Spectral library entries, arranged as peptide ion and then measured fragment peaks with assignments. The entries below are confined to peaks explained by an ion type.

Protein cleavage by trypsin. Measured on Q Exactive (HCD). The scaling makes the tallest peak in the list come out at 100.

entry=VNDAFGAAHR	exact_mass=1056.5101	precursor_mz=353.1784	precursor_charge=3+
88.040 : 9 "imm. D",
120.081 : 100 "imm. F",
175.119 : 36 "y(1)",
197.092 : 7 "b(2)-NH3",
214.119 : 17 "b(2)",
256.140 : 13 "y(5)^2+",
301.115 : 23 "int. NDA",
312.180 : 13 "y(2)",
329.674 : 27 "y(6)^2+",
383.215 : 25 "y(3)",
454.254 : 15 "y(4)",
511.274 : 98 "y(5)",
658.339 : 45 "y(6)",
729.379 : 15 "y(7)"
END
Confidence in the match: 99%